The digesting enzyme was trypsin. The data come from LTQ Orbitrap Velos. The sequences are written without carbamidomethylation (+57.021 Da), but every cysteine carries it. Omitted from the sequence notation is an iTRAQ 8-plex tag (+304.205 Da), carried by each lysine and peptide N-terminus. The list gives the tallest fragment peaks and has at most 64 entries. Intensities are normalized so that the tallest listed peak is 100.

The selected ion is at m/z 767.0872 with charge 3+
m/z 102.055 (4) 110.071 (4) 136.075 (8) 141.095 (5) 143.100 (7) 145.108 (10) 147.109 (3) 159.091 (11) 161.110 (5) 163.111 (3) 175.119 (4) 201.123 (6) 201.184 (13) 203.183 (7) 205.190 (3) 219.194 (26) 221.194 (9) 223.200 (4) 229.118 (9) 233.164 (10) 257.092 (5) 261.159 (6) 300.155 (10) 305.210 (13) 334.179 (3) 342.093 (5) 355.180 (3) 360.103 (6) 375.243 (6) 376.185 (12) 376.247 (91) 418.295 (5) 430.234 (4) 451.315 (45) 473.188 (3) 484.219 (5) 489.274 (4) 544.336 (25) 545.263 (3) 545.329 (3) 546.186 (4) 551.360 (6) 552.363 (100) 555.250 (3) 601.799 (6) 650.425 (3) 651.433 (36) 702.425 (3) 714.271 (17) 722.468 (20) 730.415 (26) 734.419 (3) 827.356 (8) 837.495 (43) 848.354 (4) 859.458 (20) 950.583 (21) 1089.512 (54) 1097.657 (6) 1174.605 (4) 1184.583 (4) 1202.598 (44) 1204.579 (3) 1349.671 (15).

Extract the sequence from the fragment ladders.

The 3+ precursor ion, m/z 767.0872, has neutral mass 2298.240 Da.

Stepping through the y ions from the C-terminus, beginning from water plus a proton (19.018):
y1 451.315: +432.297 = K(+304.21)
y2 552.363: +101.048 = T
y3 651.433: +99.070 = V
y4 722.468: +71.035 = A
y5 837.495: +115.027 = D
y6 950.583: +113.088 = L/I
y7 1097.657: +147.074 = F
Between the last y ion and the whole peptide (MH+): 1201.59 = unidentified residues

b ions, from the N-terminus, starting at a proton (1.007):
b1 376.247: +375.240 = A with the terminal +304.21
b3 544.336: +168.089 = a mass that would fit A + P
b4 730.415: +186.079 = W
b5 859.458: +129.043 = E
b7 1089.512: +230.054 = perhaps D + D
b8 1202.598: +113.086 = L/I
b9 1349.671: +147.073 = F

Partial sequence: A[168.089 Da]WE[230.054 Da]LFLDAVTK. L = Leu or Ile.

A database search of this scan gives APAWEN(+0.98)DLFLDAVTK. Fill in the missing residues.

PA accounts for the 168.089 gap (calc. 168.090).
N(+0.98)D accounts for the 230.054 gap (calc. 230.054).
Peptide mass: 2298.236 Da (calculated).

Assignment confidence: 95%
Fragment ions: y2 552.363, b1 376.247, b7 1089.512, y1 451.315, b8 1202.598, y5 837.495, y3 651.433, b4 730.415, b3 544.336, y6 950.583, y4 722.468, b5 859.458, PAWEN(+0.98)D internal 714.271, b9 1349.671, intact tag 305.210, DLF internal 376.185, immonium W 159.091, LF-CO internal 233.164, LDA internal 300.155, DL internal 229.118, LF internal 261.159, y7 1097.657, EN(+0.98)D internal 360.103, VT internal 201.123, PAWE internal 484.219, EN(+0.98)D-H2O internal 342.093, b8-H2O 1184.583, a8 1174.605, immonium E 102.055, EN(+0.98)DL internal 473.188, a4 702.425